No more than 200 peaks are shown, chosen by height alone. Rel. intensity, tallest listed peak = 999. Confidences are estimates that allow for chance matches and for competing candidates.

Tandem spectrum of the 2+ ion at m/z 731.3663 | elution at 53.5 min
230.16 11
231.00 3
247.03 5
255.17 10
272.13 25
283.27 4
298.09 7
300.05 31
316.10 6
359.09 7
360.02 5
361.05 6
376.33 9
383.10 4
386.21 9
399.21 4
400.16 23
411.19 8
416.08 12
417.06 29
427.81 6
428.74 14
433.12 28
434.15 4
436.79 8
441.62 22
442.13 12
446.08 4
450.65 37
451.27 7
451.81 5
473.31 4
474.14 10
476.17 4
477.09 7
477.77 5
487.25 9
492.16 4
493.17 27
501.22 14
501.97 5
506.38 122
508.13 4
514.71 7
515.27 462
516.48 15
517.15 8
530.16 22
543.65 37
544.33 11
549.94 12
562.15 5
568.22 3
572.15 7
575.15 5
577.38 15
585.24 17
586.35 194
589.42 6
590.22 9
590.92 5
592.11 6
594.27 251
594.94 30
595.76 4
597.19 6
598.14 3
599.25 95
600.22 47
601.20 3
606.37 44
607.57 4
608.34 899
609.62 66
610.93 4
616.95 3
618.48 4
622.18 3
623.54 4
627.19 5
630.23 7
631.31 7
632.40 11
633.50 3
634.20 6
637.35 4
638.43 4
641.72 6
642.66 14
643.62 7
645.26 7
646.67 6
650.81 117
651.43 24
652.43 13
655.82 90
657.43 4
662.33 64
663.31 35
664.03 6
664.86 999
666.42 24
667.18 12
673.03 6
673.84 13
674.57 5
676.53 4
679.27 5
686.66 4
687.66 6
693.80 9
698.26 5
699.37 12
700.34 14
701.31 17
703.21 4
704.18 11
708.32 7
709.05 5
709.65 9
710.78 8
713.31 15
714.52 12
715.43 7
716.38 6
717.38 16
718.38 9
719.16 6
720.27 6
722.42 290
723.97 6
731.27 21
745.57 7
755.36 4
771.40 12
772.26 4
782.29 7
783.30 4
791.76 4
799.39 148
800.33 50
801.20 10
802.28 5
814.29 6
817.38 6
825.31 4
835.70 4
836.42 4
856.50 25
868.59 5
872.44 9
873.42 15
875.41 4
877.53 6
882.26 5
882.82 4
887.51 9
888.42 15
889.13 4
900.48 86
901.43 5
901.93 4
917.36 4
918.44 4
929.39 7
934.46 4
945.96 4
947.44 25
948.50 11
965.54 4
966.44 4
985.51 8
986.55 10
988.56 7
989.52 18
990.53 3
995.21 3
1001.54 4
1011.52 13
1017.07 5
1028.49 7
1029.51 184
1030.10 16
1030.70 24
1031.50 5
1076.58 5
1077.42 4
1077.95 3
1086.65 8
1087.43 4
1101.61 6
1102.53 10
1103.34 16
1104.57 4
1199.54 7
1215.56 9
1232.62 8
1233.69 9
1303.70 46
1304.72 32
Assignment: [TMT6plex]-EGVFHTEWLD
Estimated confidence: high
Theoretical neutral mass: 1460.7139 Da | Mass error: +2.8 ppm | Bonds covered: 7 of 9 | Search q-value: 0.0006 | From protein: 6-phosphogluconate dehydrogenase, decarboxylating (gnd, P00350) | Protein positions: 459-468 | Species: Escherichia coli | Neutral mass: 1460.718 Da | Residues the ladder does not order: E1-V3
Ion assignments:
  433.12 y3
  434.15 y3+i
  506.38 b7-18^2
  515.27 b3
  599.25 b8-18^2
  608.34 b8^2
  655.82 b9-18^2
  662.33 b4
  664.86 b9^2
  722.42 parent-18^2
  799.39 b5
  900.48 b6
  901.43 b6+i
  947.44 y7
  948.50 y7+i
  1029.51 b7

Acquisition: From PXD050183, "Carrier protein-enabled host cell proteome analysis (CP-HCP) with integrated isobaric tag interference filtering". This sample is of Escherichia coli origin. Experimental condition: strain: DH5-alpha; material: cell lysate digest; medium: LB broth. Peptides were produced with trypsin as the protease. Precursors were fragmented using CID; instrument: Orbitrap Fusion. Fragment m/z values are accurate only to about 0.5.